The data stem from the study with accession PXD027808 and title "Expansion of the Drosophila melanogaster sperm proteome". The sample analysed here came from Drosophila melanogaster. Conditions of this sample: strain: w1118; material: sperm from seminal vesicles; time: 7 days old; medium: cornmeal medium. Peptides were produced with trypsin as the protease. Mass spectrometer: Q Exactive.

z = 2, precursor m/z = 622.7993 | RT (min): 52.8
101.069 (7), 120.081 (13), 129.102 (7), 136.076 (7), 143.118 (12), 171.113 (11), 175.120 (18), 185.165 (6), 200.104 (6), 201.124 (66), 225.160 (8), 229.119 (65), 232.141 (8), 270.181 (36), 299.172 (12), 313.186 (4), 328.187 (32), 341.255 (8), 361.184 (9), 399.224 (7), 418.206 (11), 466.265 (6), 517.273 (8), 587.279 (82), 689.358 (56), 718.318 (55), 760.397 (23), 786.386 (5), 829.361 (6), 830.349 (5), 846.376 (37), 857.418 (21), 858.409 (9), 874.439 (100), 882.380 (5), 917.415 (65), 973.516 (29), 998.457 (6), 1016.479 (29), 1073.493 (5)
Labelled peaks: 587.279: y5 | 201.124: a2 | 229.119: b2 | 917.415: y8 | 718.318: y6 | 846.376: y7 | 328.187: b3 | 1016.479: y9 | 175.120: y1 | 143.118: int VA-CO | 299.172: int VAQ | 171.113: int VA | 361.184: y3 | 232.141: y2 | 399.224: b4 | 200.104: int AQ
Best hit: DIVAQMPEEGR
Conf.: 0.99
Molecular formula: C51H85N15O19S
Calculated mass: 1243.5867 Da
Precursor mass error: -2.1 ppm
Matched intensity: 57%
Bonds covered: 8 of 10
Protein match: Dynein heavy chain at 62B (Dhc62B, Q7KVA7)
Location: 942-952
Order taken from the database: D1-I2, P7-E8